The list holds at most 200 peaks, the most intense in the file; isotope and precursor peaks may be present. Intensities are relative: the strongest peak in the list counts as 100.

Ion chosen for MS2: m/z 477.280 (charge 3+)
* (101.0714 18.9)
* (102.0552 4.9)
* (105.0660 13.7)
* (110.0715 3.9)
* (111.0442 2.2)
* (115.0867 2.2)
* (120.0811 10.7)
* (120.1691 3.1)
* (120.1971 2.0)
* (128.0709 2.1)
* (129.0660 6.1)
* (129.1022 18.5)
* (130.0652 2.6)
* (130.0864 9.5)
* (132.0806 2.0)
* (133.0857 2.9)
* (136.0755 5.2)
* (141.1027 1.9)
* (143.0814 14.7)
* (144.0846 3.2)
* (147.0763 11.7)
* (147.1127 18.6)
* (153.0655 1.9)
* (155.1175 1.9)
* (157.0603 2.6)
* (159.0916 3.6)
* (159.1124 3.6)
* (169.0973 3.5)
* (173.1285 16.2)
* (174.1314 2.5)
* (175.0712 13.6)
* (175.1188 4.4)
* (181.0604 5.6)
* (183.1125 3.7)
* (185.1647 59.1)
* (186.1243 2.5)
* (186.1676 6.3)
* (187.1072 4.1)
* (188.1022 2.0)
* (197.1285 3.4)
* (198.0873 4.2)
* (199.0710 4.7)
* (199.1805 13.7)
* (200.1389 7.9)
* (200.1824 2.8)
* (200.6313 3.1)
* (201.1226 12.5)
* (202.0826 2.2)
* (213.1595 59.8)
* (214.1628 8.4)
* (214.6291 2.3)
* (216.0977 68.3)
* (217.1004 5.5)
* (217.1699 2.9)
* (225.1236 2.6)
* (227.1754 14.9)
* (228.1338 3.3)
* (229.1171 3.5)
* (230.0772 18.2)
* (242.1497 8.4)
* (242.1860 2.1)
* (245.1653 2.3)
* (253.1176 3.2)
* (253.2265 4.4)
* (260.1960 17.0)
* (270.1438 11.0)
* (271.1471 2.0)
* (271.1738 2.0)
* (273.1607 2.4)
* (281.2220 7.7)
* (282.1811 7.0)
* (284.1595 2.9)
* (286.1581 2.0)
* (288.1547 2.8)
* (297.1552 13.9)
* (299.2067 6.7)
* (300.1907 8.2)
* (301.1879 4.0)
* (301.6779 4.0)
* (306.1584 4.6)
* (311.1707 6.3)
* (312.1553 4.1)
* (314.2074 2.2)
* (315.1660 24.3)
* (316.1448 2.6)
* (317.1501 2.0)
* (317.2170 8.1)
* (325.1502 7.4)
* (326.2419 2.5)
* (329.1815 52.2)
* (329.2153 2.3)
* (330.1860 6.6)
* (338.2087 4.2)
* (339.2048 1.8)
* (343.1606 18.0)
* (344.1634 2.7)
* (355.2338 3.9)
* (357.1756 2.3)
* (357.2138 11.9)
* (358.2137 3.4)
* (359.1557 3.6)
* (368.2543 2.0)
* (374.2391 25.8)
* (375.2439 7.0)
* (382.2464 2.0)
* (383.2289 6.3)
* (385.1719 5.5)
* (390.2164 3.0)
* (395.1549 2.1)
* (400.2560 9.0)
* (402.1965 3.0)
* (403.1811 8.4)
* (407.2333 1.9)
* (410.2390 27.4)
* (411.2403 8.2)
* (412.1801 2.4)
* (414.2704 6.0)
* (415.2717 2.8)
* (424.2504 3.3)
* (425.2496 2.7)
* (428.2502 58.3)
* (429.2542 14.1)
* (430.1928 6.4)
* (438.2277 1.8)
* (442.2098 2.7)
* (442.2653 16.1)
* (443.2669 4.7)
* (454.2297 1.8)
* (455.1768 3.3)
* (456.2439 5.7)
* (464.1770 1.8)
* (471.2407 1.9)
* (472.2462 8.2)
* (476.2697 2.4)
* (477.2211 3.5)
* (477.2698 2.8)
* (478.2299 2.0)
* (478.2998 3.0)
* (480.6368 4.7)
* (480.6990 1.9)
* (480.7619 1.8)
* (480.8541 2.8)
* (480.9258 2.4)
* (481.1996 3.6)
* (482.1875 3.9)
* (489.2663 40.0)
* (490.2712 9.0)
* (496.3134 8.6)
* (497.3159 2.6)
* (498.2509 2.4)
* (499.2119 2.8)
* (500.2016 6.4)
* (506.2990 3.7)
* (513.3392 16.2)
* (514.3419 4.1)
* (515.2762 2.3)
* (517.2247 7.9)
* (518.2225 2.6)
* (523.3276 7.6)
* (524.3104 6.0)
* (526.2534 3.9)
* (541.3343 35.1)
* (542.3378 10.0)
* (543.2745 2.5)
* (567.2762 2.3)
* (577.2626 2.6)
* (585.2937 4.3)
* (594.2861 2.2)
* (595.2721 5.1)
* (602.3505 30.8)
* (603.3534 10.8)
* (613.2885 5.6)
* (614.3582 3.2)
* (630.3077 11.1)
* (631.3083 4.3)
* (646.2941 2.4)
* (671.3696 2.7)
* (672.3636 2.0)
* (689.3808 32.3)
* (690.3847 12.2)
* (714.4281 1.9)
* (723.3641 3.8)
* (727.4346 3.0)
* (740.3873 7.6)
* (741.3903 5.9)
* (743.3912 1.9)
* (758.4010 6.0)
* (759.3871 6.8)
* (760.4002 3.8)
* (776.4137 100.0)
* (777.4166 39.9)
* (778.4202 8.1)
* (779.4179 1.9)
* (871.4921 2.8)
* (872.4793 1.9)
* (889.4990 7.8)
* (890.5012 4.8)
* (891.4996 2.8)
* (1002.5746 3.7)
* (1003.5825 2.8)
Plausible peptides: {"IVSQLISSLDNLK": "99%"}
Modifications: none
Theoretical neutral mass: 1428.8188 Da
Explained intensity: 74%
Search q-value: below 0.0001
Protein: Smallminded, isoform A (smid, Q9VS62)
Location: 370-382
Observed mass: 1428.818 Da
Fragment assignments: 101.0714 = Q immonium; 129.1022 = y1-18; 130.0864 = y1-17; 147.0763 = internal SS-28; 147.1127 = y1; 157.0603 = internal SS-18; 159.1124 = internal VS-28; 169.0973 = internal VS-18; 173.1285 = internal IS-28; 174.1314 = internal IS-28 isotope; 175.0712 = internal SS; 183.1125 = internal IS-18; 185.1647 = a2; 186.1676 = a2 isotope; 187.1072 = internal VS; 188.1022 = internal SQ-28; 198.0873 = internal SQ-18; 199.1805 = internal LI-28; 200.1389 = internal NL-28; 200.1824 = internal LI-28 isotope; 201.1226 = internal IS; 202.0826 = internal DN-28; 213.1595 = b2; 214.1628 = b2 isotope; 216.0977 = internal SQ; 217.1004 = internal SQ isotope; 227.1754 = internal LI; 228.1338 = internal NL; 229.1171 = internal LD; 230.0772 = internal DN; 242.1497 = internal QL; 242.1860 = y2-18; 260.1960 = y2; 270.1438 = internal ISS-18; 271.1471 = internal ISS-18 isotope; 282.1811 = b3-18; 288.1547 = internal ISS; 297.1552 = internal VSQ-18; 300.1907 = b3; 301.6779 = y5(2+); 311.1707 = internal SQL-18; 314.2074 = internal LIS; 315.1660 = internal VSQ; 329.1815 = internal SQL; 330.1860 = internal SQL isotope; 343.1606 = internal LDN; 344.1634 = internal LDN isotope; 355.2338 = internal QLI; 357.2138 = y3-17; 358.2137 = y3-17 isotope; 374.2391 = y3; 375.2439 = y3 isotope; 400.2560 = a4; 403.1811 = internal SSLD; 410.2390 = b4-18; 411.2403 = b4-18 isotope; 428.2502 = b4; 429.2542 = b4 isotope; 430.1928 = internal SLDN; 442.2653 = internal SQLI; 443.2669 = internal SQLI isotope; 456.2439 = internal LDNL; 489.2663 = y4; 490.2712 = y4 isotope; 513.3392 = a5; 514.3419 = a5 isotope; 523.3276 = b5-18; 524.3104 = b5-17; 541.3343 = b5; 542.3378 = b5 isotope; 602.3505 = y5; 603.3534 = y5 isotope; 671.3696 = y6-18; 689.3808 = y6; 690.3847 = y6 isotope; 758.4010 = y7-18; 759.3871 = y7-17; 776.4137 = y7; 777.4166 = y7 isotope; 778.4202 = y7 2nd isotope; 779.4179 = y7 3rd isotope; 871.4921 = y8-18; 872.4793 = y8-17; 889.4990 = y8; 890.5012 = y8 isotope; 891.4996 = y8 2nd isotope; 1002.5746 = y9; 1003.5825 = y9 isotope

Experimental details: Sample origin: Drosophila melanogaster. The digest was prepared with trypsin. The fragmentation method was HCD, and the measurements were made on Q Exactive.